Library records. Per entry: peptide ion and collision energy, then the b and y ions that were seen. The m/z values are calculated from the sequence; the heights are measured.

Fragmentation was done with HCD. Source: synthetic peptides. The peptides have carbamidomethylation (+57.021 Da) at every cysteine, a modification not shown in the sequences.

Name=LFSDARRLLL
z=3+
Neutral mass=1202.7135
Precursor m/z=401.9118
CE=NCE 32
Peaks
132.102, 3 = y1; 245.186, 2 = y2; 261.160, 2 = b2; 371.258, 58 = y6 2+; 423.733, 1 = b7 2+; 428.772, 3 = y7 2+
472.288, 41 = y8 2+; 480.275, 4 = b8 2+; 514.371, 1 = y4; 536.817, 7 = b9 2+; 545.822, 100 = y9 2+

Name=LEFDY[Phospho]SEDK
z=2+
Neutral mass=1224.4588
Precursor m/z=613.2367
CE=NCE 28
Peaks
147.113, 3 = y1; 243.134, 42 = b2; 262.140, 5 = y2; 390.202, 1 = b3; 391.182, 2 = y3; 418.639, 3 = y6 2+
478.214, 8 = y4; 492.173, 18 = y7 2+; 505.229, 1 = b4; 721.244, 15 = y5; 836.271, 27 = y6; 983.339, 100 = y7
1112.382, 12 = y8

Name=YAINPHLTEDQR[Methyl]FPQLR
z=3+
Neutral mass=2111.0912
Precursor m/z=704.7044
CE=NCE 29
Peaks
175.119, 3 = y1; 235.108, 26 = b2; 348.192, 8 = b3; 462.235, 7 = b4; 479.783, 65 = y7 2+; 513.314, 3 = y4
537.296, 2 = y8 2+; 601.817, 1 = y9 2+; 652.341, 10 = y10 2+; 660.383, 1 = y5; 696.346, 2 = b6; 708.883, 16 = y11 2+
777.413, 12 = y12 2+; 809.430, 2 = b7; 825.939, 100 = y13 2+; 882.961, 40 = y14 2+; 939.503, 17 = y15 2+; 958.558, 3 = y7
975.021, 4 = y16 2+; 1154.548, 8 = b10

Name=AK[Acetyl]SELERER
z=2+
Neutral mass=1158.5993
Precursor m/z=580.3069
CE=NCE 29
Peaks
175.119, 60 = y1; 242.150, 62 = b2; 329.182, 12 = b3; 351.698, 27 = y5 2+; 459.736, 7 = y7 2+; 460.263, 26 = y3
544.788, 25 = y8 2+; 571.309, 100 = b5; 918.464, 23 = y7; 985.495, 39 = b8

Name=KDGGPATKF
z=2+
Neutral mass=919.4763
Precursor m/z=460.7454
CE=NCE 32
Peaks
166.086, 67 = y1; 244.129, 24 = b2; 294.181, 48 = y2; 314.158, 14 = b7 2+; 358.172, 14 = b4; 395.229, 14 = y3
526.262, 38 = b6; 563.319, 10 = y5; 627.310, 100 = b7; 677.362, 33 = y7; 755.405, 43 = b8; 792.389, 76 = y8

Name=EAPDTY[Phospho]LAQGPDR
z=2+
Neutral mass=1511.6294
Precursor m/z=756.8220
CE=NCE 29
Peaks
175.119, 3 = y1; 201.087, 2 = b2; 387.199, 3 = y3; 444.220, 20 = y4; 550.742, 3 = y9 2+; 572.279, 8 = y5
608.256, 1 = y10 2+; 643.316, 14 = y6; 656.782, 100 = y11 2+; 692.301, 3 = y12 2+; 756.400, 18 = y7; 999.430, 8 = y8
1100.477, 11 = y9; 1215.504, 8 = y10; 1312.557, 6 = y11

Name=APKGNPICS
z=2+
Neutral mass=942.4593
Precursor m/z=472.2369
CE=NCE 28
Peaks
106.050, 8 = y1; 169.097, 13 = b2; 266.081, 100 = y2; 283.158, 23 = b6 2+; 419.716, 9 = b8 2+; 468.257, 39 = b5
476.217, 6 = y4; 565.309, 10 = b6; 678.393, 79 = b7; 775.377, 6 = y7

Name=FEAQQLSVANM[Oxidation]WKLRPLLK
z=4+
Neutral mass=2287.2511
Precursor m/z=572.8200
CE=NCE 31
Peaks
147.113, 10 = y1; 187.144, 2 = y3 2+; 260.197, 3 = y2; 277.118, 42 = b2; 348.155, 11 = b3; 462.608, 4 = y11 3+
470.334, 9 = y4; 476.214, 16 = b4; 495.631, 4 = y12 3+; 524.641, 7 = y13 3+; 527.350, 2 = y8 2+; 562.336, 3 = y14 3+
600.868, 3 = y9 2+; 604.273, 38 = b5; 605.022, 2 = y15 3+; 626.435, 5 = y5; 657.889, 17 = y10 2+; 671.387, 6 = y17 3+
693.408, 66 = y11 2+; 714.401, 5 = y18 3+; 717.357, 5 = b6; 739.519, 6 = y6; 742.942, 40 = y12 2+; 786.458, 100 = y13 2+
804.389, 2 = b7; 843.000, 28 = y14 2+; 867.614, 5 = y7; 907.029, 22 = y15 2+; 1053.693, 3 = y8

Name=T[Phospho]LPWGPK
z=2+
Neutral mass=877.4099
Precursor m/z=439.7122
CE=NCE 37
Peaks
147.113, 6 = y1; 244.166, 19 = y2; 292.663, 25 = y5 2+; 301.187, 56 = y3; 349.205, 2 = y6 2+; 487.266, 33 = y4
584.319, 100 = y5; 697.403, 16 = y6

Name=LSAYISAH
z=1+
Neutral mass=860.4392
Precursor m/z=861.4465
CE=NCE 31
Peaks
156.077, 79 = y1; 201.123, 7 = b2; 227.114, 40 = y2; 272.160, 20 = b3; 314.146, 100 = y3; 427.230, 40 = y4
435.224, 50 = b4; 548.308, 8 = b5; 590.293, 16 = y5; 661.330, 9 = y6; 706.377, 6 = b7; 748.362, 8 = y7

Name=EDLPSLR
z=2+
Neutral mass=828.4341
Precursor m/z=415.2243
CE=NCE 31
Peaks
175.119, 9 = y1; 236.648, 35 = y4 2+; 245.077, 17 = b2; 288.203, 4 = y2; 375.235, 26 = y3; 472.288, 100 = y4
585.372, 11 = y5; 700.399, 4 = y6

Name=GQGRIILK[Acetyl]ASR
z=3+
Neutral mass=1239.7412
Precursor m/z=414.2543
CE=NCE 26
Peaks
175.119, 4 = y1; 186.087, 7 = b2; 252.150, 6 = y4 2+; 262.151, 7 = y2; 308.692, 6 = y5 2+; 313.193, 3 = b6 2+
333.188, 31 = y3; 399.210, 3 = b4; 503.294, 33 = y4; 512.294, 8 = b5; 528.338, 100 = y9 2+; 616.378, 26 = y5
625.378, 12 = b6; 729.462, 3 = y6; 738.462, 7 = b7; 842.546, 1 = y7

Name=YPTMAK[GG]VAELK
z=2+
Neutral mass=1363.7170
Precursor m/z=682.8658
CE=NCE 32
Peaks
147.113, 47 = y1; 260.197, 33 = y2; 261.123, 23 = b2; 362.171, 20 = b3; 389.239, 11 = y3; 460.277, 25 = y4
552.808, 11 = y9 2+; 559.345, 19 = y5; 601.334, 100 = y10 2+; 801.483, 31 = y6; 872.520, 49 = y7; 1003.560, 50 = y8
1104.608, 73 = y9; 1201.661, 9 = y10